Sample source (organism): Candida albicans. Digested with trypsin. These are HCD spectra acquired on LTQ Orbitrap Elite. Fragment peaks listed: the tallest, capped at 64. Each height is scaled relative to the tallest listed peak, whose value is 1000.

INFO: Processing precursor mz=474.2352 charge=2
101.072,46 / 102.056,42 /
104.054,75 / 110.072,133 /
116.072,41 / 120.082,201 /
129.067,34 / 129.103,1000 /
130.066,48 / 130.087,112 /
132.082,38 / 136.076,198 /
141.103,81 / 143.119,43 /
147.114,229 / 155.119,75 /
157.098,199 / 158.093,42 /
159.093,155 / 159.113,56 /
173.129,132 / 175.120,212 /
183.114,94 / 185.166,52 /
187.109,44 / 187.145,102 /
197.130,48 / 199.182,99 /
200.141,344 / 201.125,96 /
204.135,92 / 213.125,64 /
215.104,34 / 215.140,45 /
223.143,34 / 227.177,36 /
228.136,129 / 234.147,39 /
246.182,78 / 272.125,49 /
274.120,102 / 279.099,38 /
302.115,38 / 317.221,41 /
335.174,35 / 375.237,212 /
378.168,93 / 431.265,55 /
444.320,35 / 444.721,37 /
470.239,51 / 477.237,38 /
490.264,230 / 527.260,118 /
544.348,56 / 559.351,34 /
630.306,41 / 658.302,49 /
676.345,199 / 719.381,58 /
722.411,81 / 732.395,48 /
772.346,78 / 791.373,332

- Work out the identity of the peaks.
  y1 +R: 175.12
y3 +SI: 375.24
y4 +D: 490.26
y5 +W: 676.35
y6 +D: 791.37
b2 +GV: 157.10
b3 +D: 272.13
y1-NH3: 158.09
a2: 129.10
imm(W): 159.09

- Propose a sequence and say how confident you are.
  #1 GVDWDSIR (0.99)

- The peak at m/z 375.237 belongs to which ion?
  The ion observed at m/z 375.237 is y3. It represents the last 3 residues (SIR), charge 1+.